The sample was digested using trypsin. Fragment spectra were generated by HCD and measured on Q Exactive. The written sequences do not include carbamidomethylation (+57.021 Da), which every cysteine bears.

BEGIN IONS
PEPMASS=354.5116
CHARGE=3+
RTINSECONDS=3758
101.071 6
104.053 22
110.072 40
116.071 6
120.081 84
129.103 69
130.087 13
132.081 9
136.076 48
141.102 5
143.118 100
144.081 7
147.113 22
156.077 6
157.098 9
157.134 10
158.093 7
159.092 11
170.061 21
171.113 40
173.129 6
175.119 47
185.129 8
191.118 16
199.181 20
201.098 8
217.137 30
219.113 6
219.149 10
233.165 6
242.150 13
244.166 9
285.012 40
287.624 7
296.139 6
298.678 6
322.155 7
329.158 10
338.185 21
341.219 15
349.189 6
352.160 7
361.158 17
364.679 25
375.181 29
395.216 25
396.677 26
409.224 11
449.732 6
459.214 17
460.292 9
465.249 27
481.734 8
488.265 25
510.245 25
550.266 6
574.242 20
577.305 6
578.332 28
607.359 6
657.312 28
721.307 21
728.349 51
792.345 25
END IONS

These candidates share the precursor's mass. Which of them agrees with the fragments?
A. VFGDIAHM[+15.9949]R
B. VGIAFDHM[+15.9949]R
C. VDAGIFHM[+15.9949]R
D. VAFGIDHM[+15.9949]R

It is B, VGIAFDHM[+15.9949]R.

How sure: 99%
Peak identities:
* 175.119 = y1+
* 322.155 = y2+
* 459.214 = y3+
* 574.242 = y4+
* 287.624 = y4++
* 721.307 = y5+
* 361.158 = y5++
* 792.345 = y6+
* 396.677 = y6++
* 481.734 = y8++
* 157.098 = b2+
* 341.219 = b4+
* 158.093 = y1-NH3+
* 395.216 = y3-CH4SO+
* 510.245 = y4-CH4SO+
* 657.312 = y5-CH4SO+
* 329.158 = y5-CH4SO++
* 728.349 = y6-CH4SO+
* 364.679 = y6-CH4SO++
* 449.732 = y8-CH4SO++
* 129.103 = a2+
* 242.150 = internal GIA
* 104.053 = immonium M
* 110.072 = immonium H
* 120.081 = immonium F